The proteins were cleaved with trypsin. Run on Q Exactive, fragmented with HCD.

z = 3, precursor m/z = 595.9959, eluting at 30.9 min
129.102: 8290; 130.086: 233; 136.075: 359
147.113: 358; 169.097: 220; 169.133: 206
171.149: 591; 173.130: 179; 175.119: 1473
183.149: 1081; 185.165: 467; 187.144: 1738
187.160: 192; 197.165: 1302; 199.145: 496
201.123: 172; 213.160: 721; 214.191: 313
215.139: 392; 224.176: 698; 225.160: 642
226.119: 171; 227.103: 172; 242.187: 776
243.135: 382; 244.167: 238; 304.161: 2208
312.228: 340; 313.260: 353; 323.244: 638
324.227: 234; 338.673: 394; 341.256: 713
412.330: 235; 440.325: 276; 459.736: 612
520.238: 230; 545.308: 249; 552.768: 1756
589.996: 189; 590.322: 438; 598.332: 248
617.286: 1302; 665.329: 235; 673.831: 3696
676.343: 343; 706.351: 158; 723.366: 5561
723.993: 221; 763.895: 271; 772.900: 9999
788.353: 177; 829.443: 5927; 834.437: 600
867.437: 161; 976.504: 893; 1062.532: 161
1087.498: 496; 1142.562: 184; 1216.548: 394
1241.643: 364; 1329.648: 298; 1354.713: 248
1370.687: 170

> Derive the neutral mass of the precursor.
Result 1784.966 Da; calc: (m/z − 1.00728) × 3.

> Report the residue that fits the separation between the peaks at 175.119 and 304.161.
A difference of 129.042 is observed; it matches glutamate (E), residue mass 129.043.

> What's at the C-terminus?
R, arginine.

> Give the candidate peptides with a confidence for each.
KLVVLEGELERSEER (secure)

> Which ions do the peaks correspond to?
m/z 171.149: int VV-CO
m/z 175.119: y1
m/z 185.165: int LV-CO
m/z 199.145: int VV
m/z 213.160: int LV
m/z 214.191: a2
m/z 215.139: int LE-CO
m/z 224.176: b2-H2O
m/z 225.160: b2-NH3
m/z 242.187: b2
m/z 243.135: int LE
m/z 304.161: y2
m/z 312.228: int LVV
m/z 313.260: a3
m/z 323.244: b3-H2O
m/z 324.227: b3-NH3
m/z 338.673: y5²⁺
m/z 341.256: b3
m/z 412.330: a4
m/z 440.325: b4
m/z 459.736: y7²⁺
m/z 520.238: y4
m/z 552.768: y9²⁺
m/z 589.996: precursor-H2O³⁺
m/z 590.322: precursor-NH3³⁺
m/z 617.286: y10²⁺
m/z 673.831: y11²⁺
m/z 676.343: y5
m/z 723.366: y12²⁺
m/z 763.895: y13-H2O²⁺
m/z 772.900: y13²⁺
m/z 788.353: y6-NH3
m/z 829.443: y14²⁺
m/z 1087.498: y9-NH3
m/z 1216.548: y10-NH3